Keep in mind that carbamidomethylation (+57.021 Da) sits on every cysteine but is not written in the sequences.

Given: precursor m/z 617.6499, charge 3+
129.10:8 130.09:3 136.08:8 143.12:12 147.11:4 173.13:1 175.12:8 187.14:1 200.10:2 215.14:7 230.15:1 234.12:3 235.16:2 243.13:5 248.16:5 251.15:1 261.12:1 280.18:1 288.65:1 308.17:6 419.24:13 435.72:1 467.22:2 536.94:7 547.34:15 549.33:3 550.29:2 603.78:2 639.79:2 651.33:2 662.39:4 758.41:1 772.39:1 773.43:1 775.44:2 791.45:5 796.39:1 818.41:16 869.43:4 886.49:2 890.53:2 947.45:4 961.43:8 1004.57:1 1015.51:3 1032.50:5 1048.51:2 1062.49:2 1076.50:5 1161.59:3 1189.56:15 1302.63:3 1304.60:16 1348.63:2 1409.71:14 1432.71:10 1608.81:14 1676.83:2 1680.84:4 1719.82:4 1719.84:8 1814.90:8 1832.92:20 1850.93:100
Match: LEAQPLKEELDKPFR plus a calcium ion in place of two protons (+37.947 Da), site not determined (confidence 90%)
Fragment assignments:
* 175.12 = y1
* 215.14 = a2
* 243.13 = b2
* 419.24 = y3
* 536.94 = y13+++
* 547.34 = y4
* 758.41 = y6-NH3
* 775.44 = y6
* 796.39 = y13-NH3++
* 869.43 = y14++
* 886.49 = y7-H2O
* 947.45 = b8
* 1076.50 = b9
* 1161.59 = a10
* 1189.56 = b10
* 1304.60 = b11
* 1409.71 = y11
* 1432.71 = b12
* 1608.81 = y13
* 1676.83 = b14
* 1719.84 = y14-H2O
* 1850.93 = precursor

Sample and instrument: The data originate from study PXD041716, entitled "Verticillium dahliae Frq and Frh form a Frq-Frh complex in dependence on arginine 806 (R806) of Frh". In terms of species, the sample is from Verticillium dahliae JR2. The study tests whether the clock proteins Frq and Frh of the plant pathogenic fungus Verticillium dahliae form a complex, and whether this depends on arginine 806 of Frh. GFP pull-downs from strains expressing Frh-GFP or Frh(R806H)-GFP were compared with a wild-type control carrying free GFP, in three biological replicates. Sample conditions: strain: JR2; material: mycelium; medium: simulated xylem medium; time: 2 days; extract: GFP pull-down eluate. Digest: trypsin. Instrument of acquisition: Q Exactive HF. Multiply charged fragments may be listed at their singly charged m/z, since the data were charge-deconvoluted.